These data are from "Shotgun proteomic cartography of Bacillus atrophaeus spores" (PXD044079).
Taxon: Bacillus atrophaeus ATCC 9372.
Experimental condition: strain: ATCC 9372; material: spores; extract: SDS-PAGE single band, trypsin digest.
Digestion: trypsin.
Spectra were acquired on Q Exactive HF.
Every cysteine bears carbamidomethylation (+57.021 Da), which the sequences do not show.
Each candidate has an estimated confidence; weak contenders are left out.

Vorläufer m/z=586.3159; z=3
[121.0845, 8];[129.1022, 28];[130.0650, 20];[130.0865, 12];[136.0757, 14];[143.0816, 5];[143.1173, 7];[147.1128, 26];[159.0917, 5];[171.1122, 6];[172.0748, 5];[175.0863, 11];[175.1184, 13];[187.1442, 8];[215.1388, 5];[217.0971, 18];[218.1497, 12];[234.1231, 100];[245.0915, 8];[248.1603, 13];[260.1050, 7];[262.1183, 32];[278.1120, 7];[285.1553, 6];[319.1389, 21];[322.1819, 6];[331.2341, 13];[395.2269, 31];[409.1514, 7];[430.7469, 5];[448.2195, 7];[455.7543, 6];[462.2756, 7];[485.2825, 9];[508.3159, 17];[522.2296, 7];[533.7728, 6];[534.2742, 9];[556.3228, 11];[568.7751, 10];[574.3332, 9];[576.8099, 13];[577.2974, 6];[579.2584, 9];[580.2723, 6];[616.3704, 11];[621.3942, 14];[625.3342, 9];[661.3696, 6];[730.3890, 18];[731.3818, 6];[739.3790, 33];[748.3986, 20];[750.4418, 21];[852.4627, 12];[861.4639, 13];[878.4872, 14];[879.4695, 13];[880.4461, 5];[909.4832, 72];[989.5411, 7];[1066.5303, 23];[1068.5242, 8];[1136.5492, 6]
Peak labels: 129.10 [y1-H2O], 130.09 [y1-NH3], 147.11 [y1], 248.16 [y2], 322.18 [b6-H2O++], 395.23 [y3], 430.75 [y7-H2O++], 485.28 [b4-H2O], 508.32 [y4], 556.32 [b5-H2O], 568.78 [b10++], 574.33 [b5], 621.39 [y5], 661.37 [b6], 730.39 [b7-H2O], 731.38 [b7-NH3], 748.40 [b7], 750.44 [y6], 861.46 [y7-NH3], 878.49 [y7], 1136.55 [b10]
Proposed sequence: KFINASSMQEIIFTK
Conf.: almost certain
Calculated mass: 1755.9229 Da; Error: +1.7 ppm; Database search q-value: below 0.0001; Taxon: Bacillus atrophaeus; Observed mass: 1755.926 Da